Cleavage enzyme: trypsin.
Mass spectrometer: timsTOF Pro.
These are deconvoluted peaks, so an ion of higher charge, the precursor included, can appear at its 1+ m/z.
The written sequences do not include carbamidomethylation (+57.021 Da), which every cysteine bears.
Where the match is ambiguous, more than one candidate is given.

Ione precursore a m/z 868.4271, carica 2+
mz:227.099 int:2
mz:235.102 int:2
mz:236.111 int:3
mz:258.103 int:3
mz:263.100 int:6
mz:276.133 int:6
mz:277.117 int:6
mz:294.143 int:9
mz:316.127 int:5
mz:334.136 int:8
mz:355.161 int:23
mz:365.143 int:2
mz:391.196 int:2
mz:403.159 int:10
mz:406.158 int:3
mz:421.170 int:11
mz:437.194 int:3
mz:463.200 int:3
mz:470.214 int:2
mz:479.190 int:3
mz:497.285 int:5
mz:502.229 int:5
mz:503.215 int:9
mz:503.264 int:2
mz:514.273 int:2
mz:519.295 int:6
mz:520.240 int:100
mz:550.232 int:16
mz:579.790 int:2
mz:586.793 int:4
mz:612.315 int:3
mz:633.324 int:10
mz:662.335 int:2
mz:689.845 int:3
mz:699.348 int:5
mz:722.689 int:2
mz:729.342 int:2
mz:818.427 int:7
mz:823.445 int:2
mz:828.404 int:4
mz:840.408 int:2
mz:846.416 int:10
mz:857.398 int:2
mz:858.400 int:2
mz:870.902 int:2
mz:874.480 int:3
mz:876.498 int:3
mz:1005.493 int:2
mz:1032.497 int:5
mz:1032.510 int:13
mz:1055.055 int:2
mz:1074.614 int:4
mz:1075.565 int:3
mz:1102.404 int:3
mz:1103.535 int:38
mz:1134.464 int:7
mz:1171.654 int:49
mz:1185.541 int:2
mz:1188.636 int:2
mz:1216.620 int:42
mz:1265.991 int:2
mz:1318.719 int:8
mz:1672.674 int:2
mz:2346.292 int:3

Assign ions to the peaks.
276.133 → y2-H2O
277.117 → y2-NH3
294.143 → y2
355.161 → int(PEQ)
406.158 → y3-NH3
497.285 → b4
502.229 → y4-H2O
503.215 → y4-NH3
520.240 → y4
612.315 → b5
633.324 → y5
699.348 → b6
729.342 → y12-H2O^2
828.404 → b7-H2O
846.416 → b7
1032.497 → b8
1103.535 → b9
1216.620 → b10

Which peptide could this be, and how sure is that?
FLVHDSFWALPEQF
Reliability: very high, 99%
Other possibilities: nothing close

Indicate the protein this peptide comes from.
Basement membrane-specific heparan sulfate proteoglycan core protein (HSPG2, P98160), residues 589 to 602.

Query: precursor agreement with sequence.
The m/z should be 868.4276 in theory, so the error is -0.5 ppm.